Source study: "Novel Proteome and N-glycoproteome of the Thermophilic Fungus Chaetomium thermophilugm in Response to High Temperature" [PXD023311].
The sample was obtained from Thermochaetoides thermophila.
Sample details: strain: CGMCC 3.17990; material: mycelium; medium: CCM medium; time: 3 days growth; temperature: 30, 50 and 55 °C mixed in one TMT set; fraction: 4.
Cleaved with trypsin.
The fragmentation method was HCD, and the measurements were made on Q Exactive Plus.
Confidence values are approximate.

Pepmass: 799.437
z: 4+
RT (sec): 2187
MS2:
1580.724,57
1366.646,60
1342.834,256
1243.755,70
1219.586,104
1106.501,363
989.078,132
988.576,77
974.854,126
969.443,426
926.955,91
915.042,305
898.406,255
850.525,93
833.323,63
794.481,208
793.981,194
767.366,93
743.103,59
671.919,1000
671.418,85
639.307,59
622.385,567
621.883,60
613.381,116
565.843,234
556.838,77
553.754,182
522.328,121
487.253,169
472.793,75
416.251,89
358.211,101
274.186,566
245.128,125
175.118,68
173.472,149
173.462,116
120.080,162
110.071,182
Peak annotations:
175.118,y1
274.186,y2
639.307,y5
767.366,y6
898.406,y7
969.443,y8
1106.501,y9
553.754,y9^2
1219.586,y10
1366.646,y11
926.955,y15^2
416.251,b3^2
472.793,b4^2
522.328,b5^2
565.843,b6^2
1243.755,b7
622.385,b7^2
1342.834,b8
671.919,b8^2
793.981,b10^2
850.525,b11^2
915.042,b12^2
988.576,b13^2
556.838,b6-H2O^2
613.381,b7-H2O^2
245.128,internal PF
358.211,internal PFL
487.253,internal PFLE
110.071,Imm-H
120.080,Imm-F
794.481,b10^2 13C
989.078,b13^2 13C
Proposed peptide: (+229.16)-DK(+229.16)ELVSLVPFLEFIHAMQYSDVR
Estimated confidence: near certain
Alternatives: none
Mods: a TMT 6/10/11-plex tag on the N-terminus and a TMT 6/10/11-plex tag on K2
Formula: C142[13C]8H234N32[15N]2O40S
Theoretical neutral mass: 3193.7251 Da
Explained intensity: 90%
Bond coverage: 17 of 22
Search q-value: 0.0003
From protein: Mitochondrial import inner membrane translocase subunit TIM50 (CTHT_0074700, G0SI68)
Location: 359-381
Neutral mass: 3193.719 Da